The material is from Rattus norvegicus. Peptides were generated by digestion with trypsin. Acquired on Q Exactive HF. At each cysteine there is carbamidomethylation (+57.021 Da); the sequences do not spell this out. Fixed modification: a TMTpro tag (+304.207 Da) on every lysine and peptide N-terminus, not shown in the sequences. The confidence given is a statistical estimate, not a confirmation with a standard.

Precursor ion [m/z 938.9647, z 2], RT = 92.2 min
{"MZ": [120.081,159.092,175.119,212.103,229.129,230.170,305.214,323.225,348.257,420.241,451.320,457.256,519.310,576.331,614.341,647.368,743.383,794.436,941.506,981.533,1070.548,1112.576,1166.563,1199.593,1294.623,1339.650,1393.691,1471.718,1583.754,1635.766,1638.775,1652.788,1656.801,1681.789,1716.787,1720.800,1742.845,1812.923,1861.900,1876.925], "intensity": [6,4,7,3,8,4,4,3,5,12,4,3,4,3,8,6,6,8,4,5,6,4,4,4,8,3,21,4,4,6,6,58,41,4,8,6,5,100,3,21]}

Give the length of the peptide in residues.
A total of 13 residues.

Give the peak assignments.
1393.691 y12-CH4SO | 1876.925 prec | 420.241 b1 | 794.436 b5 | 1294.623 y11-CH4SO | 614.341 y5-CH4SO | 175.119 y1 | 120.081 immonium F | 1070.548 b7 | 647.368 b4 | 743.383 y6-CH4SO | 305.214 cleaved tag | 159.092 immonium W | 519.310 b2 | 1166.563 y9-CH4SO | 1199.593 b8 | 941.506 b6 | 457.256 y3-NH3 | 576.331 b3 | 1339.650 b10-CH4SO

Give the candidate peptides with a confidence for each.
DVGAFFEEGM(+15.99)WLR, 99%

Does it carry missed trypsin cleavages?
Missed sites: 0.

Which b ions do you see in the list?
b1, b2, b3, b4, b5, b6, b7 and b8.